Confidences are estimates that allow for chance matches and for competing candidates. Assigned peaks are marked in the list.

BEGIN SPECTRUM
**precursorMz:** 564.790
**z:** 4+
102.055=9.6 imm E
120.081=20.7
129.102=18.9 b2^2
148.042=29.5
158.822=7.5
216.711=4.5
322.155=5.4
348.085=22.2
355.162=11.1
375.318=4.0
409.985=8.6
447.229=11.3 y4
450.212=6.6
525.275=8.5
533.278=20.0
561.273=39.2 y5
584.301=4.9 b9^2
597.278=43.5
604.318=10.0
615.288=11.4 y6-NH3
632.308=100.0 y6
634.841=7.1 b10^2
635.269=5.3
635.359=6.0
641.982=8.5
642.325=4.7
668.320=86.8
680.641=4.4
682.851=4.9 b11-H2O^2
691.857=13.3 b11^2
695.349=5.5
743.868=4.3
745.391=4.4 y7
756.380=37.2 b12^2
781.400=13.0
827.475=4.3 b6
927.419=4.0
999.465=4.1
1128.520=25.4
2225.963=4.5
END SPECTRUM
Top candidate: KKVWLD[Carbamidomethyl]PNETNEIANANSR, 60%; else KK[Carbamidomethyl]VWLDPNETNEIANANSR, 5%
Precursor neutral mass: 2255.131 Da

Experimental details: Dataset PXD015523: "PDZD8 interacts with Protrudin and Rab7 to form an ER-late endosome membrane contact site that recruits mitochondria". organism=Homo sapiens. Conditions of this sample: strain: HCT116; material: cells; treatment: DSP crosslinking; extract: immunoprecipitation, on-bead tryptic digest. The enzyme used for digestion was trypsin. Data were collected on Q Exactive Plus. Peaks come from MaxQuant's processed lists, in which most multiply charged fragments are given as 1+.